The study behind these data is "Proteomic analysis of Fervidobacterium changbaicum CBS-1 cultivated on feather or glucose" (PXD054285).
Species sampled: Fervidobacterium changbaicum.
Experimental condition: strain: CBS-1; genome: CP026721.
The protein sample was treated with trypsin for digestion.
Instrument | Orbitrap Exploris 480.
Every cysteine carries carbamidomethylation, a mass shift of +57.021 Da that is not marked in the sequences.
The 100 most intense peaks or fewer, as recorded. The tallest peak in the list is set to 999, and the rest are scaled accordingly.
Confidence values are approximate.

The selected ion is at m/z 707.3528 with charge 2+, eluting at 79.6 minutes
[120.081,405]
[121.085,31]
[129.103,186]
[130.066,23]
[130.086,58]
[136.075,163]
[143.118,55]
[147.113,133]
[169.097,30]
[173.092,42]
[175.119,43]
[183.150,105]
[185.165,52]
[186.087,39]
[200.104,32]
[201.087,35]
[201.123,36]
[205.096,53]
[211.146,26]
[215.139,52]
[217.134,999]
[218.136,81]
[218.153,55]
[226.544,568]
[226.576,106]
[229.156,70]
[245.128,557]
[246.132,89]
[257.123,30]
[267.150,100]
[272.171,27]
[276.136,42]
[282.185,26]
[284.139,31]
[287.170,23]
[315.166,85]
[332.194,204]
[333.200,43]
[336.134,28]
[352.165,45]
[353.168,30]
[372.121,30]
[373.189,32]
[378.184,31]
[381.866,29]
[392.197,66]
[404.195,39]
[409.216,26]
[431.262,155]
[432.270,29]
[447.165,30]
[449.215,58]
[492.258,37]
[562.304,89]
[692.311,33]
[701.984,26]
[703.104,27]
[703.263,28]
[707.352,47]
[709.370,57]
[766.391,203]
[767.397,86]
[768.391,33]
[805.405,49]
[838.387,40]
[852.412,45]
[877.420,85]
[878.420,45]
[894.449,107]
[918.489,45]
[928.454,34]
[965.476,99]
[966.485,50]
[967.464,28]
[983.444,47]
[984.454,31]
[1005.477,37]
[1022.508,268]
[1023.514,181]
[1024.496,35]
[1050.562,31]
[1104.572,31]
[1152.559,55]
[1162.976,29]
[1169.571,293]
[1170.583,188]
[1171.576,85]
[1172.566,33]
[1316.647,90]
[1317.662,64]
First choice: PFFGAQGFMVNAK (99%)
PTMs: none | Elemental formula: C67H96N16O16S | Theoretical neutral mass: 1412.6911 Da | Intensity explained: 68% | Backbone bonds with an ion: 12 of 12 | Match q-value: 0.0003 | From protein: Maltose ABC transporter substrate-binding protein (CBS1_02385, A0ABX5QQG3) | Location: 278-290 | Precursor neutral mass: 1412.691 Da | Order not fixed by the main ion series: none
Marked peaks: 120.08 -> immonium F | 121.09 -> immonium F isotope | 129.10 -> y1-H2O+ | 130.09 -> y1-NH3+ | 147.11 -> y1+ | 186.09 -> internal QG | 200.10 -> internal AQ | 201.12 -> y2-NH3+ | 205.10 -> internal FG | 217.13 -> a2+ | 218.14 -> a2+ isotope | 218.15 -> y2+ | 245.13 -> b2+ | 246.13 -> b2+ isotope | 257.12 -> internal GAQ | 276.14 -> internal FGA | 315.17 -> y3-NH3+ | 332.19 -> y3+ | 333.20 -> y3+ isotope | 352.17 -> internal FFG | 378.18 -> internal FMV | 392.20 -> b3+ | 404.20 -> internal FGAQ | 431.26 -> y4+ | 449.22 -> b4+ | 562.30 -> y5+ | 707.35 -> precursor++ | 709.37 -> y6+ | 766.39 -> y7+ | 767.40 -> y7+ isotope | 852.41 -> b8+ | 877.42 -> y8-NH3+ | 878.42 -> y8-NH3+ isotope | 894.45 -> y8+ | 983.44 -> b9+ | 984.45 -> b9+ isotope | 1005.48 -> y10-NH3+ | 1022.51 -> y10+ | 1023.51 -> y10+ isotope | 1152.56 -> y11-NH3+ | 1169.57 -> y11+ | 1170.58 -> y11+ isotope | 1316.65 -> y12+